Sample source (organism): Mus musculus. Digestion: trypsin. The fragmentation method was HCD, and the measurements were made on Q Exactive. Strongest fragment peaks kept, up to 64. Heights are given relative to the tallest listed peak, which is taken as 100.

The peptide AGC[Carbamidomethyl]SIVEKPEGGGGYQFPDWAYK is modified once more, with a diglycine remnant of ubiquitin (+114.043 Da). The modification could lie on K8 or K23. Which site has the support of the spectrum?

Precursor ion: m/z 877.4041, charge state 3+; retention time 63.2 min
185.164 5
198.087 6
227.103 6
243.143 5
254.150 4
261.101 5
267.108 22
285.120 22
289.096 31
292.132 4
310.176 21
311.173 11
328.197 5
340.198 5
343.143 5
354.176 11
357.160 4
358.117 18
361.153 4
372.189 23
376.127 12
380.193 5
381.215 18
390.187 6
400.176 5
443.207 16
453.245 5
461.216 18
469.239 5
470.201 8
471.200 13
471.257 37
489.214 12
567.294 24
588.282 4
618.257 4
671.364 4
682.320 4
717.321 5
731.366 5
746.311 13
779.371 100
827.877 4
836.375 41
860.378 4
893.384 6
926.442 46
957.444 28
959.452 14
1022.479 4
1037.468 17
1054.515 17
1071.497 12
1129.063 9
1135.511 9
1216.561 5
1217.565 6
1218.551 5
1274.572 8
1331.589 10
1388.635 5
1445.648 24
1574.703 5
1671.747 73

The site is K8, and the peptide is written AGC[Carbamidomethyl]SIVEK[GG]PEGGGGYQFPDWAYK. Agreement with y6+ at 779.371, y7+ at 926.442 and y15+ at 1671.747 is found for K8 but not for K23.

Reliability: high, 99%
Assignments:
| m/z | ion |
|---|---|
| 310.176 | y2+ |
| 381.215 | y3+ |
| 567.294 | y4+ |
| 682.320 | y5+ |
| 779.371 | y6+ |
| 390.187 | y6++ |
| 926.442 | y7+ |
| 1054.515 | y8+ |
| 1217.565 | y9+ |
| 1274.572 | y10+ |
| 1331.589 | y11+ |
| 1388.635 | y12+ |
| 1445.648 | y13+ |
| 1574.703 | y14+ |
| 1671.747 | y15+ |
| 836.375 | y15++ |
| 957.444 | y16++ |
| 1071.497 | y18++ |
| 289.096 | b3+ |
| 376.127 | b4+ |
| 489.214 | b5+ |
| 588.282 | b6+ |
| 717.321 | b7+ |
| 959.452 | b8+ |
| 1037.468 | y8-NH3+ |
| 827.877 | y15-NH3++ |
| 358.117 | b4-H2O+ |
| 471.200 | b5-H2O+ |
| 261.101 | a3+ |
| 461.216 | a5+ |
| 227.103 | internal PE |
| 340.198 | internal K[GG]P |
| 343.143 | internal C[Carbamidomethyl]SI-H2O |
| 354.176 | internal EK[GG]-H2O |
| 361.153 | internal C[Carbamidomethyl]SI |
| 372.189 | internal EK[GG] |
| 453.245 | internal VEK[GG]-H2O |
| 469.239 | internal EK[GG]P |
| 470.201 | internal PDWA |
| 471.257 | internal VEK[GG] |